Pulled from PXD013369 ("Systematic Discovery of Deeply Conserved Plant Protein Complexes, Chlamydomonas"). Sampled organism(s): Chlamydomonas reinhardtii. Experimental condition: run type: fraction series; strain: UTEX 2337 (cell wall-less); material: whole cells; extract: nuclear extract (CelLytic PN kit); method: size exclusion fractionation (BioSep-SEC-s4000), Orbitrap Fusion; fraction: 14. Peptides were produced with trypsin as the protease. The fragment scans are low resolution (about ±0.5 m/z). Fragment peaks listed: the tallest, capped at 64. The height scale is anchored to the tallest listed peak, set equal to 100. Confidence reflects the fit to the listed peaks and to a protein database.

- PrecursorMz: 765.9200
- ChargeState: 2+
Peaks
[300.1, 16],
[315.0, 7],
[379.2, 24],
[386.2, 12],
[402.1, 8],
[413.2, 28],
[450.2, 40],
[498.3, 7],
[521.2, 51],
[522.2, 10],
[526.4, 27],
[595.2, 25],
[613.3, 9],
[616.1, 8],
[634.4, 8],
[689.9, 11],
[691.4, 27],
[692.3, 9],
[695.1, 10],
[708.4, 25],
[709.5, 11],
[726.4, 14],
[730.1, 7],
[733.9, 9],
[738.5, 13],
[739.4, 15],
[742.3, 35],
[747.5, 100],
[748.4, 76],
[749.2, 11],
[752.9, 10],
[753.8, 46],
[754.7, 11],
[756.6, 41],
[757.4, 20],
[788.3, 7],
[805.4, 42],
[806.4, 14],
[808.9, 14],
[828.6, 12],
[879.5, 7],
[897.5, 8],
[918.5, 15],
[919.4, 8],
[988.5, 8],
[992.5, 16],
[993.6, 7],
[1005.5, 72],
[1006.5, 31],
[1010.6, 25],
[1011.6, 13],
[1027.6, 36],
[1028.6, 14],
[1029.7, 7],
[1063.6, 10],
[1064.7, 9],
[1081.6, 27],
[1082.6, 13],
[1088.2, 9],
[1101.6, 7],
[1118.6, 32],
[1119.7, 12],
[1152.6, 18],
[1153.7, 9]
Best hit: DALLISINGIAAGM[Oxidation]R
Estimated confidence: very high, 99%
Monoisotopic mass: 1529.8236 Da | Precursor error: +1.2 ppm | Cleavages seen: 10 of 14 | Stretches of unproven order: D1-L3, G13-R15
Fragment annotation: 300.1 [b3]; 379.2 [y3]; 413.2 [b4]; 450.2 [y4]; 498.3 [a5]; 521.2 [y5]; 522.2 [y5 iso1]; 526.4 [b5]; 613.3 [b6]; 634.4 [y6]; 691.4 [y7]; 692.3 [y7 iso1]; 708.4 [b7-H2O or y14 2+]; 726.4 [b7]; 756.6 [p-H2O 2+]; 788.3 [y8-NH3]; 805.4 [y8]; 806.4 [y8 iso1]; 879.5 [b9-H2O]; 897.5 [b9]; 918.5 [y9]; 919.4 [y9 iso1]; 988.5 [y10-NH3]; 992.5 [b10-H2O]; 1005.5 [y10]; 1006.5 [y10 iso1]; 1010.6 [b10]; 1011.6 [b10 iso1]; 1063.6 [b11-H2O]; 1064.7 [b11-H2O iso1]; 1081.6 [b11]; 1082.6 [b11 iso1]; 1101.6 [y11-NH3]; 1118.6 [y11]; 1119.7 [y11 iso1]; 1152.6 [b12]; 1153.7 [b12 iso1]